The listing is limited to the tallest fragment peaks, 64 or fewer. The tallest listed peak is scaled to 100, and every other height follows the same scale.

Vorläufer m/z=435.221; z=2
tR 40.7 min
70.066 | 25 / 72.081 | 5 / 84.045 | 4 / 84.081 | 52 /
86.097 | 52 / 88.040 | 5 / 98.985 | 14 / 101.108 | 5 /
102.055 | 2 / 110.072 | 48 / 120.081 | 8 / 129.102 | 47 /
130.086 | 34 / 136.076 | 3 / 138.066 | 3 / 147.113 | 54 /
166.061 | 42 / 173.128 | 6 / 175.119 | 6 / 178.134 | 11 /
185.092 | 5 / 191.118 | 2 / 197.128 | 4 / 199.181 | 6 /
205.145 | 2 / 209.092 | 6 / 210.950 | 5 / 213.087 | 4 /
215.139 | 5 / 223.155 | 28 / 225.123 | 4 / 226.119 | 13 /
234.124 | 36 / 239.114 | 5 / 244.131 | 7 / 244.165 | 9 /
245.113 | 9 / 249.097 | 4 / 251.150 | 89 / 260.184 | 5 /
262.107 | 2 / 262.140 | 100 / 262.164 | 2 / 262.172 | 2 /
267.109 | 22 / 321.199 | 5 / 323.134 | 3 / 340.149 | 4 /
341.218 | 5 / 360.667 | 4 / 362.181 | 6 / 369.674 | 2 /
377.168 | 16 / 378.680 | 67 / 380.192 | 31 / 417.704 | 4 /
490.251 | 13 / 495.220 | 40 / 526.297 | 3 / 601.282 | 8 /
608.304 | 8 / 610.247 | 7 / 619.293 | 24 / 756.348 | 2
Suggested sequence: LHELDDK [0.99]
Modified residues: none; Formula: C37H60N10O14; Explained intensity: 75%; Bond coverage: 6 of 6; Protein match: RH03361p (TpnC4, Q8SZM6); Taxon: Drosophila melanogaster; Cleavage: one end was not made by the enzyme
Fragment matches: immonium E-18 (84.045), immonium K-17 (84.081), immonium L/I (86.097), immonium D (88.040), immonium K (101.108), immonium E (102.055), immonium H (110.072), y1-18 (129.102), y1-17 (130.086), y1 (147.113), a2 (223.155), int HE-28 (239.114), y2-18 (244.131), y2-17 (245.113), int HE-18 (249.097), b2 (251.150), y2 (262.140), int HE (267.109), b3-18 (362.181), y6-18^2 (369.674), y3 (377.168), y6^2 (378.680), b3 (380.192), y4 (490.251), int HELD (495.220), y5-18 (601.282), b5 (608.304), y5 (619.293), y6 (756.348)

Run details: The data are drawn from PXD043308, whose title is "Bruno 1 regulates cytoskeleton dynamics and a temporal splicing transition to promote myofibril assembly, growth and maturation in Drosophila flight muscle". The sample derives from Drosophila melanogaster. Experimental condition: material: flight muscle. The proteins were cleaved with trypsin. Instrument used: Q Exactive HF. Fragmentation used: HCD.